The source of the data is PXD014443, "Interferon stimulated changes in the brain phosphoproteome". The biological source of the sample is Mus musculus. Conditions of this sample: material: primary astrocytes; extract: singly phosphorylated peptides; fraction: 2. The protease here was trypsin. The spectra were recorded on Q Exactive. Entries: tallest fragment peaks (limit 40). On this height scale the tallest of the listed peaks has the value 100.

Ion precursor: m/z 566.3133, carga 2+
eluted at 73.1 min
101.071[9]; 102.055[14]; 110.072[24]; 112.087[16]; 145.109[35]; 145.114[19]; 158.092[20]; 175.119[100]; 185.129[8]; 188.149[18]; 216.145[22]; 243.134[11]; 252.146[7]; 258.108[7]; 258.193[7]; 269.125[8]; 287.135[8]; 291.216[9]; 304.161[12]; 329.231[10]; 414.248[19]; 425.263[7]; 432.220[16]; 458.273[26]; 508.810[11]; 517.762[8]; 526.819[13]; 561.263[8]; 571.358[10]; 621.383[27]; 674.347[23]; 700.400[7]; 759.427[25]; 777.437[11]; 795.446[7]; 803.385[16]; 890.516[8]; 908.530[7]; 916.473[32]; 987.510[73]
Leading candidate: (itraq4)-ALELEQER
Certainty: 0.99
Modified residues: an iTRAQ 4-plex tag on the N-terminus; Formula: C45[13C]3H82N13[15N]O17; Matched intensity: 59%; Cleavages seen: 7 of 7; Residues whose order the peaks leave open: none
Peak labels:
101.071[9] = imm. Q; 102.055[14] = imm. E; 110.072[24] = unknown; 112.087[16] = imm. R-NH3; 145.109[35] = tag ion; 145.114[19] = unknown; 158.092[20] = y1-NH3; 175.119[100] = y1; 185.129[8] = unknown; 188.149[18] = a1; 216.145[22] = b1; 243.134[11] = int LE; 252.146[7] = unknown; 258.108[7] = int EQ; 258.193[7] = unknown; 269.125[8] = unknown; 287.135[8] = y2-NH3; 291.216[9] = unknown; 304.161[12] = y2; 329.231[10] = b2; 414.248[19] = unknown; 425.263[7] = unknown; 432.220[16] = y3; 458.273[26] = b3; 508.810[11] = unknown; 517.762[8] = unknown; 526.819[13] = unknown; 561.263[8] = y4; 571.358[10] = b4; 621.383[27] = unknown; 674.347[23] = y5; 700.400[7] = b5; 759.427[25] = unknown; 777.437[11] = unknown; 795.446[7] = unknown; 803.385[16] = y6; 890.516[8] = unknown; 908.530[7] = unknown; 916.473[32] = y7; 987.510[73] = unknown